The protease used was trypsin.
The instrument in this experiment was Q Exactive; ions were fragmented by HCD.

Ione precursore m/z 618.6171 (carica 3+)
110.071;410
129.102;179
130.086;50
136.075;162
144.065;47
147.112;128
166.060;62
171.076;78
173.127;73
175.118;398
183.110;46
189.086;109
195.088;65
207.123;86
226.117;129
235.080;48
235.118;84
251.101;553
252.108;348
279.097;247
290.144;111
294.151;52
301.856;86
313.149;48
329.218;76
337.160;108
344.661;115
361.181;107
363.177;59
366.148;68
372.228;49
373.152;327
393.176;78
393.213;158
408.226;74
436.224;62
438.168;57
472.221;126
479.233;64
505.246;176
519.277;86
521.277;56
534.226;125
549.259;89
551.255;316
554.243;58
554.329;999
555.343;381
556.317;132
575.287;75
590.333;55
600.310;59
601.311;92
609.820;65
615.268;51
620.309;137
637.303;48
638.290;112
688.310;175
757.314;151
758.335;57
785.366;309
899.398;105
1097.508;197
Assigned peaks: y1 at 175.118; y2 at 290.144; y3 at 361.181; y4 at 551.255; y5 at 688.310; y5^2 at 344.661; y6 at 785.366; y7 at 899.398; y9 at 1097.508; y9^2 at 549.259; b2 at 279.097; b6 at 757.314; y4-17 at 534.226; a2 at 251.101; int NPT at 313.149; int NHN at 366.148; int LNHN at 479.233; immonium H at 110.071; immonium Y at 136.075
Top hit: DYLNHNPTNPHW(kyn)ADR
Reliability: fairly confident
Next best: none
Calculated monoisotopic mass: 1852.8241 Da
Precursor error: +2.9 ppm
Share of listed intensity explained: 41%
Backbone bonds with an ion: 9 of 14
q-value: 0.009
Precursor neutral mass: 1852.829 Da